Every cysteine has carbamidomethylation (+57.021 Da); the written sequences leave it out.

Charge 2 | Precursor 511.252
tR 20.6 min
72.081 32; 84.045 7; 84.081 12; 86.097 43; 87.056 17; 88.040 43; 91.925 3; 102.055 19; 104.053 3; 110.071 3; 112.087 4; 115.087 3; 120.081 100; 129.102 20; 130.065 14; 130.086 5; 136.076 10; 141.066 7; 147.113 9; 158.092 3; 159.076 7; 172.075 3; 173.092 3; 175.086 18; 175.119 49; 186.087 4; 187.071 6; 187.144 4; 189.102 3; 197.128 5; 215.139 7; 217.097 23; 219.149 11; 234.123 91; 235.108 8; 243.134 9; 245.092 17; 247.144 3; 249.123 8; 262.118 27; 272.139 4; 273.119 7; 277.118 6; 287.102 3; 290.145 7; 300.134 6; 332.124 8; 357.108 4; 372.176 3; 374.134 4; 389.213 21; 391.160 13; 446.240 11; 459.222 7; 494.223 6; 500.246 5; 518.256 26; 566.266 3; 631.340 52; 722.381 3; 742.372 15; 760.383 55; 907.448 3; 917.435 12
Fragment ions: 175.119 [y1 +R], 290.145 [y2 +D], 389.213 [y3 +V], 518.256 [y4 +E], 631.340 [y5 +L], 760.383 [y6 +E], 907.448 [y7 +F], 262.118 [b2 +NF], 391.160 [b3 +E], 158.092 [y1-NH3], 273.119 [y2-NH3], 500.246 [y4-H2O], 742.372 [y6-H2O], 245.092 [b2-NH3], 374.134 [b3-NH3], 87.056 [a1], 234.123 [a2], 215.139 [int(EL-CO)], 243.134 [int(EL)], 249.123 [int(FE-CO)], 277.118 [int(FE)], 372.176 [int(ELE)], 72.081 [immonium V], 84.045 [immonium E-H2O], 86.097 [immonium L/I], 88.040 [immonium D], 102.055 [immonium E], 112.087 [immonium R-NH3], 120.081 [immonium F]
Best candidate: NFELEVDR
Estimated confidence: very high, 99%
Alternative assignments: none
Modifications: none
Formula: C44H68N12O16
Bond coverage: 7 of 7
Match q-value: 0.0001
Source protein: Acetoin dehydrogenase E1 component (TPP-dependent alpha subunit) (acoA, F4LW54)
Location: 20-27
Protein's organism: Tepidanaerobacter acetatoxydans
Order taken from the database: none

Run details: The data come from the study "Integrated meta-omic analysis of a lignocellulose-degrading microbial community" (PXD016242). Recorded for this sample: organism: SEM1b microbial consortium (Ruminiclostridium thermocellum, Coprothermobacter proteolyticus, Methanothermobacter thermautotrophicus and others); material: cells from culture; medium: spruce cellulose medium; time: 13 h. Enzymatic digestion was performed using trypsin. Note that the data were acquired on Q Exactive with HCD fragmentation.